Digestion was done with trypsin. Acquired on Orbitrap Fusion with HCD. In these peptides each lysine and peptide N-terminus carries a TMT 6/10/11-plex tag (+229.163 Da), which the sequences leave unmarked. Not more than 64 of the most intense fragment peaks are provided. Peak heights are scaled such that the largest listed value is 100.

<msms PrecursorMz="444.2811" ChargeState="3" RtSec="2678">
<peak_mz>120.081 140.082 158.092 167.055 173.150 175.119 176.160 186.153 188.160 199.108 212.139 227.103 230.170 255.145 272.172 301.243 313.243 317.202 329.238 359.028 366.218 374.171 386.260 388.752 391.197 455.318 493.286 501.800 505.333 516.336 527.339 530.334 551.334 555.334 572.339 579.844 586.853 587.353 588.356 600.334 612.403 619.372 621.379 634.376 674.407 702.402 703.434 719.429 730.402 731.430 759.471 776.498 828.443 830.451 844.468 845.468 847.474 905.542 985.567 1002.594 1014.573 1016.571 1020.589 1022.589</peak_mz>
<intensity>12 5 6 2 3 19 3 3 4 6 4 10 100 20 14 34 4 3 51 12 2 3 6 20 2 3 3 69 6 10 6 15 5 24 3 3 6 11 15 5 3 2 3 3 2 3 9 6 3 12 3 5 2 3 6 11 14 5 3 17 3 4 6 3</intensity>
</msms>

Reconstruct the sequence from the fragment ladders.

Neutral precursor mass: 1329.821 Da, from m/z 444.2811 at charge 3+.

Beginning at water plus a proton (19.018), read the y ions from the C-terminus:
y1 175.119: +156.101 = R
y2 272.172: +97.053 = P
y4 776.498: +504.326 = a gap (could be F + K(+229.16), in either order)
y5 905.542: +129.044 = E
y6 1002.594: +97.052 = P
Beyond the last y ion, up to the whole peptide (MH+): 328.23 = V with the terminal +229.16

b series, N-terminal residue first, counted from a proton (1.007):
b1 329.238: +328.231 = V with the terminal +229.16
b3 555.334: +226.096 = a gap (could be E + P, in either order)
b4 702.402: +147.068 = F
Gap between the last b ion and the whole peptide (MH+, less water): 610.42 = a gap (residues unknown)

From b 702.402, y 272.172 and the neutral mass: 357.26 = K(+229.16)

The peptide in the match is VPEFKPR, at 1329.817 Da by calculation.

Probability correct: 99%
Peak identities:
  230.170 tag ion
  501.800 y6^2
  329.238 b1
  301.243 a1
  555.334 b3
  255.145 y2-NH3
  388.752 y4^2
  175.119 y1
  1002.594 y6
  530.334 b5^2
  272.172 y2
  731.430 int(PEFK)
  120.081 immonium F
  227.103 int(PE)
  505.333 int(FK)
  158.092 y1-NH3
  527.339 a3
  199.108 int(PE-CO)
  905.542 y5
  776.498 y4
  702.402 b4
  374.171 int(PEF)
  612.403 y3-NH3
  455.318 int(KP)
  634.376 int(EFK)
  493.286 y6-NH3^2
  759.471 y4-NH3
  985.567 y6-NH3
  674.407 a4